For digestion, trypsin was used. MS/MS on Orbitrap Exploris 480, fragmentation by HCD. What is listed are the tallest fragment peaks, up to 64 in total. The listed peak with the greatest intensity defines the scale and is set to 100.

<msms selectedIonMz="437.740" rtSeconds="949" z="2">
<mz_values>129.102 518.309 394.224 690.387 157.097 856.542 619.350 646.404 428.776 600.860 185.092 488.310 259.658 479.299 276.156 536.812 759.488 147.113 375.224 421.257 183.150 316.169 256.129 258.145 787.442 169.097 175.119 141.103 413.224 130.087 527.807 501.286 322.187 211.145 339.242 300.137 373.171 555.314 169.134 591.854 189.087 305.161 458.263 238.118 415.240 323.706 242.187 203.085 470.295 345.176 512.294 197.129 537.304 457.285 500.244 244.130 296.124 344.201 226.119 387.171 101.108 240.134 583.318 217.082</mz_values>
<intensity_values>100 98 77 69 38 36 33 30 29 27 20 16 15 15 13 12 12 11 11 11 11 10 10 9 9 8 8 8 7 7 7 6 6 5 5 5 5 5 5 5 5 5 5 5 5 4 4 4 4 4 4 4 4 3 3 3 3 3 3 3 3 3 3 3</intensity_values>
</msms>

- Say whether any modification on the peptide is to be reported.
  Nope.

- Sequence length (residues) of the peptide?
  Peptide length = 8 residues.

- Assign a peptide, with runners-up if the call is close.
  SPAMLVEK - confident, 99%

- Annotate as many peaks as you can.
  101.108 -> immonium K, 129.102 -> y(1)-H2O, 130.087 -> y(1)-NH3, 147.113 -> y(1), 157.097 -> a(2), 185.092 -> b(2), 238.118 -> b(3)-H2O, 256.129 -> b(3), 258.145 -> y(2)-H2O, 276.156 -> y(2), 300.137 -> PAM internal, 316.169 -> AML internal, 344.201 -> MLV internal, 375.224 -> y(3), 387.171 -> b(4), 394.224 -> y(7)^2, 413.224 -> PAML internal, 415.240 -> AMLV internal, 470.295 -> y(4)-H2O, 488.310 -> y(4), 512.294 -> PAMLV internal, 619.350 -> y(5), 690.387 -> y(6), 787.442 -> y(7)
Further peaks fit a co-eluting peptide: IKDTPIKPVFR (3+, m/z 438.60): 175.119 -> y(1), 242.187 -> b(2), 322.187 -> y(2), 421.257 -> y(3), 458.263 -> b(4), 518.309 -> y(4), 555.314 -> b(5), 646.404 -> y(5), 759.488 -> y(6), 856.542 -> y(7)